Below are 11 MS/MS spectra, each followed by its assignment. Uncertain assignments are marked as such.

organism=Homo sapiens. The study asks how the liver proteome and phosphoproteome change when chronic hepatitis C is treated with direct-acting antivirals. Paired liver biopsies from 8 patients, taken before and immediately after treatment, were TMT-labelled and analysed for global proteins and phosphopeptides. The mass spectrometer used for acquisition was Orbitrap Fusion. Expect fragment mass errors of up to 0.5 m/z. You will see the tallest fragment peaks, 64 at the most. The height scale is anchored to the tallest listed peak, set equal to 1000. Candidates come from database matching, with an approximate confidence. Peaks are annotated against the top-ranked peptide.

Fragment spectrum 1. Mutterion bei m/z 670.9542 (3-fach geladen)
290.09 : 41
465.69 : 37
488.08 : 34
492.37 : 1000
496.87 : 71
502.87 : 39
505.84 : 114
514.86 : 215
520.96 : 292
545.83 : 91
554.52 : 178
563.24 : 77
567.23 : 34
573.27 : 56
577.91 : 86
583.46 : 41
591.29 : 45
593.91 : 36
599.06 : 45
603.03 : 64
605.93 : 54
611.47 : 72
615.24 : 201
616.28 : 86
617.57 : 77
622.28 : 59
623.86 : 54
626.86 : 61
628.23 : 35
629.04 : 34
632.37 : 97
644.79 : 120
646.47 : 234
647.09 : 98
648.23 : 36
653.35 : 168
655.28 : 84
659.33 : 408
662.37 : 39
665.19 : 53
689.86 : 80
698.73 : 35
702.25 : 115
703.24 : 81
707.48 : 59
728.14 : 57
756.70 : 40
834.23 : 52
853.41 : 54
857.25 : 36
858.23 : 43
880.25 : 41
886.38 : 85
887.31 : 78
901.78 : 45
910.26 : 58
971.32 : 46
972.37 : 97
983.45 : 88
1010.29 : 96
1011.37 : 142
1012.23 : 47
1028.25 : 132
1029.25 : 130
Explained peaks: 290.09 is y2 +DR, 615.24 is y5 +PDL, 702.25 is y6 +S, 886.38 is y8 +PS, 983.45 is y9 +P, 492.37 is y9^2+, 520.96 is y10^2+ +G, 577.91 is y11^2+ +N, 728.14 is b4, 857.25 is b5 +E, 971.32 is b6 +N, 1028.25 is b7 +G, 655.28 is b10^2+ +PPS, 1010.29 is b7-H2O, 1011.37 is b7-NH3, 646.47 is b10-H2O^2+, 689.86 is b11-H2O^2+, 616.28 is y5 iso1, 1012.23 is b7-NH3 iso1
Proposed peptide: [TMT6plex]-SS[Phospho]DEENGPPSSPDLDR
Certainty: toss-up, 60%
Lower-ranked matches: [TMT6plex]-S[Phospho]SDEENGPPSSPDLDR (long shot, 35%)
Species: Homo sapiens

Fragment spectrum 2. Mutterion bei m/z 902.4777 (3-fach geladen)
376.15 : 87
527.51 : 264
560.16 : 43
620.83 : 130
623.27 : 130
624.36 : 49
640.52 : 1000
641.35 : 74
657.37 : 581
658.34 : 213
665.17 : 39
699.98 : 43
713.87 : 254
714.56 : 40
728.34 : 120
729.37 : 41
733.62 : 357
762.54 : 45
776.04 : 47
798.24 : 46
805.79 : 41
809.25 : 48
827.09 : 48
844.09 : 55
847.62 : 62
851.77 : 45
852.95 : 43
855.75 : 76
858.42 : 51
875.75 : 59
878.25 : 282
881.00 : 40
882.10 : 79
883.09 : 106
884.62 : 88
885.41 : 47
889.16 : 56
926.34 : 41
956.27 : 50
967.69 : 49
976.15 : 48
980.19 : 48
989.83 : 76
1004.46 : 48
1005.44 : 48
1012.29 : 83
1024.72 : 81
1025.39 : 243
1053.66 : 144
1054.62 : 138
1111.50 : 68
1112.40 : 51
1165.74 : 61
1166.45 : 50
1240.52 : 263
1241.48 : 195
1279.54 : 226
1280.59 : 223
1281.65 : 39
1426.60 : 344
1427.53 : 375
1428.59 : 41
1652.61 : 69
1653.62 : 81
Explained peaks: 376.15 is y1 +K[TMT6plex], 560.16 is y3 +AI, 657.37 is y4 +P, 728.34 is y5 +A, 1053.66 is y8 +PDL, 527.51 is y8^2+, 1279.54 is y10 +PE, 640.52 is y10^2+, 733.62 is y11^2+ +W, 847.62 is y13^2+ +VE, 1012.29 is b7, 1111.50 is b8 +V, 1240.52 is b9 +E, 620.83 is b9^2+, 1426.60 is b10 +W, 713.87 is b10^2+, 762.54 is b11^2+ +P, 1652.61 is b12 +E, 1025.39 is b16^2+, 976.15 is b16-H3PO4^2+, 658.34 is y4 iso1, 729.37 is y5 iso1, 1112.40 is b8 iso1, 1241.48 is b9 iso1, 1280.59 is y10 iso1, 1427.53 is b10 iso1, 1653.62 is b12 iso1
Proposed peptide: [TMT6plex]-SSVS[Phospho]TIQVEWPEPDLAPAIK[TMT6plex]
Certainty: toss-up, 45%
Lower-ranked matches: [TMT6plex]-SS[Phospho]VSTIQVEWPEPDLAPAIK[TMT6plex] (long shot, 30%); [TMT6plex]-SSVST[Phospho]IQVEWPEPDLAPAIK[TMT6plex] (long shot, 15%); [TMT6plex]-S[Phospho]SVSTIQVEWPEPDLAPAIK[TMT6plex] (long shot, 5%)
Species: Homo sapiens

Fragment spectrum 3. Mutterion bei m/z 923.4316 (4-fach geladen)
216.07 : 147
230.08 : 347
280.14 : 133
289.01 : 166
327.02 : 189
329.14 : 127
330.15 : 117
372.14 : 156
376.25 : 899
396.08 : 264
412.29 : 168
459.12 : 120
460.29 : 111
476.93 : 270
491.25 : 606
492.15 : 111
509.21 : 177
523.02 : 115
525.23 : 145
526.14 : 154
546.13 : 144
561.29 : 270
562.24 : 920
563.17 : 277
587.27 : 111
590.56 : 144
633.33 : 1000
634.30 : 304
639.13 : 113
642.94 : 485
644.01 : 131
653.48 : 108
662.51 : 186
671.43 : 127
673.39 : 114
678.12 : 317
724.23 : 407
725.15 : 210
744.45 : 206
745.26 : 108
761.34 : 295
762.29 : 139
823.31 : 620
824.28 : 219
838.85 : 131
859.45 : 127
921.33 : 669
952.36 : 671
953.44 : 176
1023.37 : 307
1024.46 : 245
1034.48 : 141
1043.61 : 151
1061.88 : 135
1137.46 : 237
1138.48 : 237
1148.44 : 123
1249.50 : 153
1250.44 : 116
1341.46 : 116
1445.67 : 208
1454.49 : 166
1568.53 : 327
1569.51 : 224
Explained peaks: 376.25 is y1 +K[TMT6plex], 491.25 is y2 +D, 562.24 is y3 +A, 633.33 is y4 +A, 761.34 is y5 +Q, 921.33 is y6 +C[Carbamidomethyl], 1034.48 is y7 +I, 1148.44 is y8 +N, 1249.50 is y9 +T, 1445.67 is y11 +PV, 1061.88 is y17^2+, 561.29 is b3 +[TMT6plex]-TET, 724.23 is b4 +Y, 823.31 is b5 +V, 412.29 is b5^2+, 952.36 is b6 +E, 1023.37 is b7 +A, 1137.46 is b8 +N, 642.94 is b9^2+ +M[Oxidation], 1341.46 is b10 +G, 1454.49 is b11 +L, 1568.53 is b12 +N, 492.15 is y2 iso1, 563.17 is y3 iso1, 634.30 is y4 iso1, 725.15 is b4 iso1, 762.29 is y5 iso1, 824.28 is b5 iso1, 953.44 is b6 iso1, 1024.46 is b7 iso1, 1250.44 is y9 iso1, 1569.51 is b12 iso1
Proposed peptide: [TMT6plex]-TETYVEANM[Oxidation]GLNPSS[Phospho]PNDPVTNIC[Carbamidomethyl]QAADK[TMT6plex]
Certainty: likely, 80%
Lower-ranked matches: [TMT6plex]-TETYVEANM[Oxidation]GLNPS[Phospho]SPNDPVTNIC[Carbamidomethyl]QAADK[TMT6plex] (long shot, 15%)
Species: Homo sapiens

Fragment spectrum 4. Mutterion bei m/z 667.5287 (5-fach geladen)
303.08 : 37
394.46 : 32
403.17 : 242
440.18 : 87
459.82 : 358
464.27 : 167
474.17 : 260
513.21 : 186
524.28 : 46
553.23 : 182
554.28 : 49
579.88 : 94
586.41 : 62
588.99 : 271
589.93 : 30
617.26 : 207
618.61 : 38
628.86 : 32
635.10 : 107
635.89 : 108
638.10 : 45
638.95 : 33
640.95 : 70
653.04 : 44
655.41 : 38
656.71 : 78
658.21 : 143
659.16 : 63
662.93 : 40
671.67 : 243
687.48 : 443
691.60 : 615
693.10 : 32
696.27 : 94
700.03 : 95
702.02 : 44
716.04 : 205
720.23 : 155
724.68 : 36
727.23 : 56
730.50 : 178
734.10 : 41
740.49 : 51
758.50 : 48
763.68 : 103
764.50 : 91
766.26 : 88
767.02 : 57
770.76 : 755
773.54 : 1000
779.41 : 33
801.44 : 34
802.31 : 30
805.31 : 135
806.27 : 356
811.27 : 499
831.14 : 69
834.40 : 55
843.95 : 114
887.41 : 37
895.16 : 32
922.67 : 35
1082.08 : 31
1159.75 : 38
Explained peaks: 303.08 is y2 +QR, 440.18 is y3 +H, 553.23 is y4 +L, 805.31 is y6 +HD, 403.17 is y6^2+, 459.82 is y7^2+ +I, 524.28 is y8^2+ +E, 740.49 is y12^2+, 770.76 is y17^3+, 474.17 is b2 +[TMT6plex]-ED, 635.10 is b8^2+, 720.23 is b14^3+, 806.27 is b16^3+ +EE, 843.95 is b17^3+ +I, 658.21 is b4-H3PO4, 464.27 is b6-H3PO4^2+, 687.48 is b14-H3PO4^3+, 730.50 is b15-H3PO4^3+, 1159.75 is b16-H3PO4^2+, 773.54 is b16-H3PO4^3+, 811.27 is b17-H3PO4^3+, 513.21 is b6^2+ or b7-H3PO4^2+, 588.99 is b3 or y9^2+, 554.28 is y4 iso1, 659.16 is b4-H3PO4 iso1
Proposed peptide: [TMT6plex]-EDDS[Phospho]IRPFK[TMT6plex]VETSDEEIHDLHQR
Certainty: near certain, 98%
Matched intensity: 65%
Cleavages seen: 11 of 22
Species: Homo sapiens

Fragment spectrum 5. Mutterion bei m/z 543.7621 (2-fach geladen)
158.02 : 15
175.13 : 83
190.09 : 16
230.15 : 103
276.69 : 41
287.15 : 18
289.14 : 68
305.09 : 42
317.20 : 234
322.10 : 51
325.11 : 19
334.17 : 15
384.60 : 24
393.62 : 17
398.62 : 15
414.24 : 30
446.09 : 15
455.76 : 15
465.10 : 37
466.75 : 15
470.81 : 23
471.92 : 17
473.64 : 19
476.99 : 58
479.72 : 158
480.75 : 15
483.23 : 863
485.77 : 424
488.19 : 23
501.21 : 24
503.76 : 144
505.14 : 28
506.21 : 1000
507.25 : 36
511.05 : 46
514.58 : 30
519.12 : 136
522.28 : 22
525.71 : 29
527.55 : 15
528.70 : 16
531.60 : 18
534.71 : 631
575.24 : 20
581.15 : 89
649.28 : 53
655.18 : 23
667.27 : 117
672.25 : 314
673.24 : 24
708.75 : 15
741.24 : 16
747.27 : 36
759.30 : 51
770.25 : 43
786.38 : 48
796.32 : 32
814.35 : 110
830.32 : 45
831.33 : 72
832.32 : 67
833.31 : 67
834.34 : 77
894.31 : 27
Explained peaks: 175.13 is y1 +R, 322.10 is y2 +F, 506.21 is y4 +PS, 770.25 is y6 +PS[Phospho], 317.20 is b1 +[TMT6plex]-S, 414.24 is b2 +P, 581.15 is b3 +S[Phospho], 305.09 is y2-NH3, 488.19 is y4-H2O, 575.24 is y5-H3PO4, 655.18 is y5-H2O, 672.25 is y6-H3PO4, 483.23 is b3-H3PO4, 667.27 is b5-H3PO4, 747.27 is b5-H2O, 814.35 is b6-H3PO4, 894.31 is b6-H2O, 289.14 is a1, 534.71 is prec-H2O^2+, 507.25 is y4 iso1
Proposed peptide: [TMT6plex]-SPS[Phospho]PSFR
Certainty: near certain, 98%
Matched intensity: 64%
Cleavages seen: 5 of 6
Species: Homo sapiens

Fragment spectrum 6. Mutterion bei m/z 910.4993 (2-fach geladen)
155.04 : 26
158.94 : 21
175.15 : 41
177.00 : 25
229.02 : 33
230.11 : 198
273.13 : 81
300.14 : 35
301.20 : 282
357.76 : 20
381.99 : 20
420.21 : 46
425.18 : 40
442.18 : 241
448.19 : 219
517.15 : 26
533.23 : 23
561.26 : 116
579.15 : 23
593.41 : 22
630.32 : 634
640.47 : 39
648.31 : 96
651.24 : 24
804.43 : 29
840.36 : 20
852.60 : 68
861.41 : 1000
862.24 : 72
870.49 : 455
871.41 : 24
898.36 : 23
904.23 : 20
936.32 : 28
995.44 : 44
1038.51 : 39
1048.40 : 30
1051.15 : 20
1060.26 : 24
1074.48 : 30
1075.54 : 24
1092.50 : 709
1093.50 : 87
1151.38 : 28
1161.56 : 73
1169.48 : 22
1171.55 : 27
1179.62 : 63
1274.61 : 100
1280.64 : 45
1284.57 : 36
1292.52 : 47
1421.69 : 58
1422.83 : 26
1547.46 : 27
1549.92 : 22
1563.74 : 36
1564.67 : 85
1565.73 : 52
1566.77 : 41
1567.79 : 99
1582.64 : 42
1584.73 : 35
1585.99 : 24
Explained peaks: 175.15 is y1 +R, 442.18 is y4 +GPL, 898.36 is y8, 1092.50 is y10 +PP, 301.20 is b1 +[TMT6plex]-A, 448.19 is b2 +F, 561.26 is b3 +L, 425.18 is y4-NH3, 1074.48 is y10-H2O, 1161.56 is y11-H3PO4, 1274.61 is y12-H3PO4, 1421.69 is y13-H3PO4, 630.32 is b4-H3PO4, 904.23 is b6-H2O, 1038.51 is b8-H3PO4, 1280.64 is b10-H3PO4, 273.13 is a1, 420.21 is a2, 533.23 is a3, 861.41 is prec-H3PO4^2+, 1093.50 is y10 iso1, 1422.83 is y13-H3PO4 iso1
Proposed peptide: [TMT6plex]-AFLS[Phospho]PPTLLEGPLR
Certainty: near certain, 98%
Matched intensity: 65%
Cleavages seen: 7 of 13
Species: Homo sapiens

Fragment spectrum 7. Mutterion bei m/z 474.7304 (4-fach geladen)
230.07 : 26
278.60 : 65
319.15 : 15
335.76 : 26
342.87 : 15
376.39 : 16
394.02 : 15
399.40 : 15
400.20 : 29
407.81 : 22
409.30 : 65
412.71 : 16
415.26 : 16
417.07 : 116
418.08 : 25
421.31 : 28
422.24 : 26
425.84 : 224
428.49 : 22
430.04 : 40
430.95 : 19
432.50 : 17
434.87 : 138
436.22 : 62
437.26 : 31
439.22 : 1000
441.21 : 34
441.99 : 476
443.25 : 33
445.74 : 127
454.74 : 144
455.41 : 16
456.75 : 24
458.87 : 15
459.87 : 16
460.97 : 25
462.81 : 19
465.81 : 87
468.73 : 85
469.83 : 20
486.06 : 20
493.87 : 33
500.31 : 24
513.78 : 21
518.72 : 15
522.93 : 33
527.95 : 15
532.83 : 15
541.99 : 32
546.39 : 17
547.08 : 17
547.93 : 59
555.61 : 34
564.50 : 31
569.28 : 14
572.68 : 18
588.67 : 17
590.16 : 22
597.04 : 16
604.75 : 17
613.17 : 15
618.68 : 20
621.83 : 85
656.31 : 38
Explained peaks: none
Proposed peptide: no peptide assigned

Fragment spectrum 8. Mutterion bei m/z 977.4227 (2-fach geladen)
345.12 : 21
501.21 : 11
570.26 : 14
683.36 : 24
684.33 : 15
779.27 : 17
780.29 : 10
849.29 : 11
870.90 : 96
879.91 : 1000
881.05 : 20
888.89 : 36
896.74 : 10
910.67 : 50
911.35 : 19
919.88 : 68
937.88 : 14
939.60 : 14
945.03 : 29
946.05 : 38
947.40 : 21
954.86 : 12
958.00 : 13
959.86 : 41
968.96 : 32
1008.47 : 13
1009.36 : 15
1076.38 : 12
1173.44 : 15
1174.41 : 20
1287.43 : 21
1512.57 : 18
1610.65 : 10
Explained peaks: none
Proposed peptide: no reliable match

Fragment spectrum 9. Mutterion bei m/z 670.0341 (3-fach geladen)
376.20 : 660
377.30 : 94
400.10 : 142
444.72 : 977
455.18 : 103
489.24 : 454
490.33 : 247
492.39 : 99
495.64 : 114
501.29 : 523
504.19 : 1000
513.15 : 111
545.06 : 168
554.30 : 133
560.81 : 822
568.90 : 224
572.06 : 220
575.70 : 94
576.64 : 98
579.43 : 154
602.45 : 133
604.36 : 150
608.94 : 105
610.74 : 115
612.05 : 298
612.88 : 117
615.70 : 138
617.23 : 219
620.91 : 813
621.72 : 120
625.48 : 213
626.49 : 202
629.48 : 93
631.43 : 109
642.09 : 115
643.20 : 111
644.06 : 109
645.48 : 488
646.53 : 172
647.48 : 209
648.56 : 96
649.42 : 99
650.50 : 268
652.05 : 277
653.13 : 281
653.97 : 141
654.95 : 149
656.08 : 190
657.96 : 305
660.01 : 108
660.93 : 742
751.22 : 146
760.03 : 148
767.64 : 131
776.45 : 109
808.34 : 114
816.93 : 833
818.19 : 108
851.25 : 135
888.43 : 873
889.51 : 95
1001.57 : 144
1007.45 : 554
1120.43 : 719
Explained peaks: 376.20 is y1 +K[TMT6plex], 489.24 is y2 +L, 617.23 is y3 +Q, 888.43 is y6 +PSS, 444.72 is y6^2+, 1001.57 is y7 +L, 501.29 is y7^2+, 579.43 is y9^2+ +GV, 851.25 is b5, 1007.45 is b7 +GV, 504.19 is b7^2+, 1120.43 is b8 +L, 560.81 is b8^2+, 816.93 is b13^2+, 455.18 is b7-H3PO4^2+, 647.48 is b11-H3PO4^2+, 377.30 is y1 iso1, 889.51 is y6 iso1
Proposed peptide: [TMT6plex]-TNT[Phospho]PQGVLPSSQLK[TMT6plex]
Certainty: very likely, 85%
Lower-ranked matches: [TMT6plex]-T[Phospho]NTPQGVLPSSQLK[TMT6plex] (long shot, 15%)
Matched intensity: 50%
Cleavages seen: 6 of 13
Species: Homo sapiens

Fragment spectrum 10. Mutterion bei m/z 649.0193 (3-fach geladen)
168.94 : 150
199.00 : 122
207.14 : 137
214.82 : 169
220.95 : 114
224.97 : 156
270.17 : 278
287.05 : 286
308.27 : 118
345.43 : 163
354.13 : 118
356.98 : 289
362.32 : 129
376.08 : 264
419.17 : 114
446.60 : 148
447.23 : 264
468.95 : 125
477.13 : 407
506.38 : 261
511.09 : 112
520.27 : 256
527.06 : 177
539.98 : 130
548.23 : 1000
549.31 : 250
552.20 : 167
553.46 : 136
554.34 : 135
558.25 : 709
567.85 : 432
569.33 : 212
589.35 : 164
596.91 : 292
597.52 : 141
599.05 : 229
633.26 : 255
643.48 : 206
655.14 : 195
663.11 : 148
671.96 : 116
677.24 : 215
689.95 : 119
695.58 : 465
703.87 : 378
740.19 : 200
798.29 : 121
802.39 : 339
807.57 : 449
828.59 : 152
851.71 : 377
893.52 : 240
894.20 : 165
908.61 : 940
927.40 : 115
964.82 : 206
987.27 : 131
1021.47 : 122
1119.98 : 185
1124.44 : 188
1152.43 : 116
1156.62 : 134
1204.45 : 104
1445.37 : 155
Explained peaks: 376.08 is y1 +K[TMT6plex], 447.23 is y2 +A, 548.23 is y3 +T, 695.58 is y4 +F, 807.57 is y12^2+, 558.25 is b3 +[TMT6plex]-TQV, 569.33 is b8^2+, 419.17 is b6-H3PO4^2+, 477.13 is b7-H3PO4^2+, 520.27 is b8-H3PO4^2+, 549.31 is y3 iso1
Proposed peptide: [TMT6plex]-TQVLS[Phospho]PDSLFTAK[TMT6plex]
Certainty: very likely, 90%
Lower-ranked matches: [TMT6plex]-T[Phospho]QVLSPDSLFTAK[TMT6plex] (long shot, 10%)
Matched intensity: 29%
Cleavages seen: 7 of 12
Species: Homo sapiens

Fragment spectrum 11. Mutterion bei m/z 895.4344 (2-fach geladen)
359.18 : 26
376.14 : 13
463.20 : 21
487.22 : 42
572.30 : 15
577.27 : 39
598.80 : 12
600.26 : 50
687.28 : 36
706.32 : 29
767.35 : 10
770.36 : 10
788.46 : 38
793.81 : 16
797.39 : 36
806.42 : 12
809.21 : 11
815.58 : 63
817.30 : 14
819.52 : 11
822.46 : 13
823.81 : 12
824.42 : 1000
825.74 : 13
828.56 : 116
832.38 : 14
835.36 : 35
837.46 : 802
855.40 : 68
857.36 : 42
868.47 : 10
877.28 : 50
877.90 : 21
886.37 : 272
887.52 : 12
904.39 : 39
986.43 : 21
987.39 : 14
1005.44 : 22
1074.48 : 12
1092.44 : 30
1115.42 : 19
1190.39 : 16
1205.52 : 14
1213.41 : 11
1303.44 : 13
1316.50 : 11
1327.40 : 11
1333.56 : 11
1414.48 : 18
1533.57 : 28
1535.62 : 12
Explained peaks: 463.20 is y2 +SK[TMT6plex], 577.27 is y3 +N, 706.32 is y4 +E, 835.36 is y5 +E, 487.22 is b2 +[TMT6plex]-EQ, 600.26 is b3 +L, 687.28 is b4 +S, 788.46 is b5 +T, 1213.41 is b8 +S[Phospho]EE, 904.39 is y6-H3PO4, 1005.44 is y7-H3PO4, 1092.44 is y8-H3PO4, 1205.52 is y9-H3PO4, 1333.56 is y10-H3PO4, 770.36 is b5-H2O, 857.36 is b6-H3PO4, 986.43 is b7-H3PO4, 1115.42 is b8-H3PO4, 1316.50 is b10-H3PO4, 886.37 is prec-H2O^2+, 987.39 is b7-H3PO4 iso1
Proposed peptide: [TMT6plex]-EQLSTS[Phospho]EENSK[TMT6plex]
Certainty: likely, 80%
Lower-ranked matches: [TMT6plex]-EQLST[Phospho]SEENSK[TMT6plex] (long shot, 10%); [TMT6plex]-EQLS[Phospho]TSEENSK[TMT6plex] (long shot, 10%)